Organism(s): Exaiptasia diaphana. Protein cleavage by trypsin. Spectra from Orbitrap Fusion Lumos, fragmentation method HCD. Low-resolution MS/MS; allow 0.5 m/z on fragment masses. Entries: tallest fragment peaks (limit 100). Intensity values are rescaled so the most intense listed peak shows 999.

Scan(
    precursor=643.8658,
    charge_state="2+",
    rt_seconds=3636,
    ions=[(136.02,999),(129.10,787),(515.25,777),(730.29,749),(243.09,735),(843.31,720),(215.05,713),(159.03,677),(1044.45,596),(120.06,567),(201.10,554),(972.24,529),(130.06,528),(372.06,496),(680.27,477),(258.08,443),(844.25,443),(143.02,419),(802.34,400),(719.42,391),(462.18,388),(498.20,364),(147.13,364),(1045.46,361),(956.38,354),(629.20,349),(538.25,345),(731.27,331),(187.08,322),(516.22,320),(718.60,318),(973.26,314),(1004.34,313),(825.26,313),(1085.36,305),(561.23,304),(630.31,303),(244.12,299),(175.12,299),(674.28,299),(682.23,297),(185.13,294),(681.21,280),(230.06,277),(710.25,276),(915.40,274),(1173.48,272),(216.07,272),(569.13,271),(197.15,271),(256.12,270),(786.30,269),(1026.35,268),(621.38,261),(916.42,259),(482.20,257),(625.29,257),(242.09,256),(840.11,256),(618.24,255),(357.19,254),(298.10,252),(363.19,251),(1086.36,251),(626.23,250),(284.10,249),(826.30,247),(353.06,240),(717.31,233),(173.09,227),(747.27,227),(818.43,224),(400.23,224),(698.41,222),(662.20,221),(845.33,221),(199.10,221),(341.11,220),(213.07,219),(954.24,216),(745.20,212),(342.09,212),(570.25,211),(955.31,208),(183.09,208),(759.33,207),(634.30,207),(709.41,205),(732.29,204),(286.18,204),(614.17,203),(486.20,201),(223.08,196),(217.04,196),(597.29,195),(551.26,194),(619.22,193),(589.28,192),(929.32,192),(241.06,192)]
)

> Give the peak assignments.
129.10 [y1-H2O], 147.13 [y1], 215.05 [a2], 243.09 [b2], 363.19 [y3], 372.06 [b3], 462.18 [y4], 561.23 [y5], 674.28 [y6], 802.34 [y7], 825.26 [b7], 915.40 [y8], 1044.45 [y9], 1045.46 [y9 M+1], 1173.48 [y10]

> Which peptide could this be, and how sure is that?
IEELQLVVSEK, secure

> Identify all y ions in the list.
y1, y3, y4, y5, y6, y7, y8, y9 and y10.

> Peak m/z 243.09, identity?
The annotation at m/z 243.09 is b2, which stands for the first 2 residues (IE), charge 1+.

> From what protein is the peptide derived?
26S proteasome regulatory subunit 8 (A0A913Y964), residues 46 to 56 (shared; other genes: 1).